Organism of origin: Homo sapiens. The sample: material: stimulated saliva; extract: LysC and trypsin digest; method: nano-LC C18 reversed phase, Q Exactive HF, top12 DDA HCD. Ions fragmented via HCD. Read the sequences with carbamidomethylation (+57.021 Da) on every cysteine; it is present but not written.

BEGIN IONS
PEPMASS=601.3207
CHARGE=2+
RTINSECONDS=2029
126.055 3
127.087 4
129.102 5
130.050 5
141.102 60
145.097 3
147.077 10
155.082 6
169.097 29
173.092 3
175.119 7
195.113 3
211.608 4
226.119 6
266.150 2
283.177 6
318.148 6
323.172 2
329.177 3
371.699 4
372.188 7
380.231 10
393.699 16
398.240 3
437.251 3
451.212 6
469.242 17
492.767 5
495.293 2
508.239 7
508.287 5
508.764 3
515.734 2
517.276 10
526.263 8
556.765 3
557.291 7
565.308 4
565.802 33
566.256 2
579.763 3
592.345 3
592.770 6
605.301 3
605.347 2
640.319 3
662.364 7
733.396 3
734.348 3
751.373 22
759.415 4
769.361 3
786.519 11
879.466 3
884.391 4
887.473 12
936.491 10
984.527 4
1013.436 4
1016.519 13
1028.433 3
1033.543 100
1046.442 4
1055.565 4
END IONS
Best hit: APPGKPQGPPQQ (near certain)
Mods: none | Molecular formula: C53H84N16O16 | Share of listed intensity explained: 72% | Bond coverage: 9 of 11 | Measured neutral mass: 1200.627 Da
Peak labels: 127.09 (int(PG-CO)), 130.05 (y1-NH3), 141.10 (a2), 147.08 (y1), 155.08 (int(PG)), 169.10 (b2), 195.11 (int(PP)), 226.12 (int(PQ)), 266.15 (b3), 283.18 (int(PGK)), 323.17 (b4), 372.19 (y3), 380.23 (int(PPGK)), 469.24 (y4), 508.29 (int(PGKPQ)), 508.76 (y10-NH3^2), 517.28 (y10^2), 526.26 (y5), 557.29 (y11-NH3^2), 565.31 (int(PGKPQG)), 565.80 (y11^2), 605.30 (int(PQGPPQ)), 733.40 (b8), 734.35 (y7-NH3), 751.37 (y7), 879.47 (y8), 936.49 (y9), 1016.52 (y10-NH3), 1033.54 (y10), 1055.57 (b11)